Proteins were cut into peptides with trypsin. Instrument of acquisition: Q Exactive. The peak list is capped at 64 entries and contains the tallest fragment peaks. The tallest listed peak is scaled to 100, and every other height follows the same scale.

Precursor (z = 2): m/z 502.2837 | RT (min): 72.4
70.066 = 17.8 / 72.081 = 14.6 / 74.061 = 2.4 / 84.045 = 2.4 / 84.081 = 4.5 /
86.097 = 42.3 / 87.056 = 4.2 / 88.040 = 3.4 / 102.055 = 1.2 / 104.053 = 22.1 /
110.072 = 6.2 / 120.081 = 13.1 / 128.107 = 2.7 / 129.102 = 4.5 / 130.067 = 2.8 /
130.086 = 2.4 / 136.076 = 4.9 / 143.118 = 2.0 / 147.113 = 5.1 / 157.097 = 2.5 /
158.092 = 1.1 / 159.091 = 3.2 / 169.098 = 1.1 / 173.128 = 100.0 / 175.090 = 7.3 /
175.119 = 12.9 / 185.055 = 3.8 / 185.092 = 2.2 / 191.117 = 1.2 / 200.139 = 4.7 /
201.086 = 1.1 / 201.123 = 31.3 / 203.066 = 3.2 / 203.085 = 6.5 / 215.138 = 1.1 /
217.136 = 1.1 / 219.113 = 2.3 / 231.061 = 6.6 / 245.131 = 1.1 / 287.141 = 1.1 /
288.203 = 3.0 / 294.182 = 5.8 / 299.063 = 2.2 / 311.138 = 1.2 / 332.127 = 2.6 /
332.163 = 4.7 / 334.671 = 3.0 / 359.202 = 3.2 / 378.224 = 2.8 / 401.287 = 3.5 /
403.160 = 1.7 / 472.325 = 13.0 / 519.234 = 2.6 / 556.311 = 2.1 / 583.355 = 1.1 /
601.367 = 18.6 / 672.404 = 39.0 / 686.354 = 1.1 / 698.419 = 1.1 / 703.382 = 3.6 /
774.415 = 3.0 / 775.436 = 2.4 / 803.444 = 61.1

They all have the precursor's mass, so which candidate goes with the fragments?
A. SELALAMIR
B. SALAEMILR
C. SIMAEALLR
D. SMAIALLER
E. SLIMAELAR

C; SIMAEALLR. b and y ions matched: 2 for A, 3 for B, 9 for C, 2 for D and 3 for E.

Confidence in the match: 99%
Peak labels: 84.045 imm(E-H2O) | 86.097 imm(L/I) | 102.055 imm(E) | 104.053 imm(M) | 158.092 y1-NH3 | 173.128 a2 | 175.090 internal MA-CO | 175.119 y1 | 201.086 internal AE | 201.123 b2 | 203.085 internal MA | 217.136 internal IM-CO | 245.131 internal IM | 288.203 y2 | 332.127 internal MAE | 332.163 b3 | 401.287 y3 | 472.325 y4 | 583.355 y5-H2O | 601.367 y5 | 672.404 y6 | 803.444 y7